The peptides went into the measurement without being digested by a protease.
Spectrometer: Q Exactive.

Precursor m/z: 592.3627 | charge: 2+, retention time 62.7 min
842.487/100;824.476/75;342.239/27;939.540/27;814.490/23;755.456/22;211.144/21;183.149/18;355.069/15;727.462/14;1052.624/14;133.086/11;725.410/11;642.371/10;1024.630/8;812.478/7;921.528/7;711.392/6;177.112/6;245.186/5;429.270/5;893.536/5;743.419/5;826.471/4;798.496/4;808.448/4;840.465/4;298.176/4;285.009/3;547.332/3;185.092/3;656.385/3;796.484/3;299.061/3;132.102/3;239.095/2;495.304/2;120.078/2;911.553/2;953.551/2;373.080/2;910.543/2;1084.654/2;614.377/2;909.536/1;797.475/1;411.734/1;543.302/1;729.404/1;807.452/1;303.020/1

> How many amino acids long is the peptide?
Residues: 11.

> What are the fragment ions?
132.102  y1
245.186  y2
342.239  y3
429.270  y4
1084.654  y10
495.304  b5
642.371  b6
755.456  b7
842.487  b8
939.540  b9
1052.624  b10
824.476  b8-H2O
921.528  b9-H2O
614.377  a6
727.462  a7
814.490  a8
1024.630  a10
183.149  int PL-CO
185.092  int SP
211.144  int PL
298.176  int LSP
543.302  int PRAAF
656.385  int PRAAFL

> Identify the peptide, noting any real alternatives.
VPRAAFLSPLL
Probability: 0.99

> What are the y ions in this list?
y1, y2, y3, y4 and y10.

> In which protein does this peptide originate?
Endoplasmic reticulum resident protein 29 (ERP29, P30040), residues 5 to 15.

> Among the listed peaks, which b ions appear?
b5, b6, b7, b8, b9 and b10.

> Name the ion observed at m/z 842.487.
Ion b8 is the peak at m/z 842.487: the first 8 residues (VPRAAFLS), charge 1+.